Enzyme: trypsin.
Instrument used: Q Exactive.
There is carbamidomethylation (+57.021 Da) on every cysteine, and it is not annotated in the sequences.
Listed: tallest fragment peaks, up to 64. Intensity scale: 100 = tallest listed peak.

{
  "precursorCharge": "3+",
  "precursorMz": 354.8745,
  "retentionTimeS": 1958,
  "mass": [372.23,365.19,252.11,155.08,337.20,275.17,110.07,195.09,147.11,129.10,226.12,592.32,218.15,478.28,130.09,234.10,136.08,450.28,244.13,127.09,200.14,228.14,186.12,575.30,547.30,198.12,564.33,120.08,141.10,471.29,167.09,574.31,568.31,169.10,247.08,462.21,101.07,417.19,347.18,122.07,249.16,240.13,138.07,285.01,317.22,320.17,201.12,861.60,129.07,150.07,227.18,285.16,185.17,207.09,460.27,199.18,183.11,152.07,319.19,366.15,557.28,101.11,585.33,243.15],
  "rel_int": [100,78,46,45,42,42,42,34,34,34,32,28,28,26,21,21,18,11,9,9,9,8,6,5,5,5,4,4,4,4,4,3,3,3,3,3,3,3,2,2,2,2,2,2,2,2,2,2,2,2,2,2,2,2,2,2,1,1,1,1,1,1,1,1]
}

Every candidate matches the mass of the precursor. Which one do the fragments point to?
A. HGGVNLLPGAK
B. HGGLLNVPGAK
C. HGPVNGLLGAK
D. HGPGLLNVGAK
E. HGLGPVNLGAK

B = HGGLLNVPGAK.

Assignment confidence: 99%
Fragment assignments: 101.07: int GA-CO, 101.11: K immonium, 110.07: H immonium, 127.09: int PG-CO, 129.07: int GA, 129.10: y1-H2O, 130.09: y1-NH3, 147.11: y1, 155.08: int PG, 167.09: a2, 195.09: b2, 199.18: int LL-CO, 200.14: y2-H2O, 201.12: y2-NH3, 218.15: y2, 226.12: int PGA, 227.18: int LL, 228.14: int LN, 234.10: b3-H2O, 252.11: b3, 275.17: y3, 337.20: a4, 347.18: b4-H2O, 365.19: b4, 372.23: y4, 450.28: a5, 460.27: b5-H2O, 471.29: y5, 478.28: b5, 564.33: a6, 568.31: y6-NH3, 574.31: b6-H2O, 575.30: b6-NH3, 585.33: y6, 592.32: b6